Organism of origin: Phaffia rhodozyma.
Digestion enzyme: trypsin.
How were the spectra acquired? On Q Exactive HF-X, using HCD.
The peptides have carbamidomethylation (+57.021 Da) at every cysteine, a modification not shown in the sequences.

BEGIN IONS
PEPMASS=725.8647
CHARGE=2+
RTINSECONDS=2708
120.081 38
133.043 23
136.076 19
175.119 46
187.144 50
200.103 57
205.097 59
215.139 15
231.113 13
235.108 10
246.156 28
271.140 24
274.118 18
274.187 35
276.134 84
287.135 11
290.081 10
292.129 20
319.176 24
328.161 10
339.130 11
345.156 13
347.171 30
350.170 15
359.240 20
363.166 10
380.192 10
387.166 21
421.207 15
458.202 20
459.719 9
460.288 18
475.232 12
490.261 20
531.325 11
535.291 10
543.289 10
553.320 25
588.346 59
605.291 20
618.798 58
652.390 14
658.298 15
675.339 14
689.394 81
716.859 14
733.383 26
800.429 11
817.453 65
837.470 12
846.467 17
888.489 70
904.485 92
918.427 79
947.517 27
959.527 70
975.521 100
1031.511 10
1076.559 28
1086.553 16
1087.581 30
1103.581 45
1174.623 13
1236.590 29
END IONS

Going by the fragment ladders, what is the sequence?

The uncharged mass of the precursor at m/z 725.8647 (2+) is 1449.715 Da.

y-ion series, C-terminus onward, starting at 19.018 (water plus a proton):
y1 175.119: +156.101 = R
y2 274.187: +99.068 = V
y4 490.261: +216.074 = a gap that may be D + T, or E + S (this step gives no order)
y5 605.291: +115.030 = D
y6 733.383: +128.092 = K
y7 846.467: +113.084 = L/I
y8 947.517: +101.050 = T
y9 1076.559: +129.042 = E
y10 1236.590: +160.031 = C(+57.02)
Last y ion to MH+: 214.13 = a gap that may be L/I + T (this step gives no order)

Reading, N- to C-terminus: <gap 214.13>CETLKD<gap 216.074>VR (unresolved stretches are given as masses). Read L as L or I.

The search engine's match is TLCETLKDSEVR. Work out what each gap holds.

The gap of 214.13 is TL, calculated 214.132.
The gap of 216.074 is SE, calculated 216.075.
Its calculated mass is 1449.713 Da, and the precursor gives 1449.715.

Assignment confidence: 99%
Identified fragments: y10(2+) at 618.798, a2 at 187.144, y1 at 175.119, y2 at 274.187, a3 at 347.171, y10 at 1236.590, y9 at 1076.559, y8 at 947.517, y6 at 733.383, Imm-C(cam) at 133.043, y4 at 490.261, y5 at 605.291, y7 at 846.467, b2 at 215.139, y11(2+) at 675.339, parent-H2O(2+) at 716.859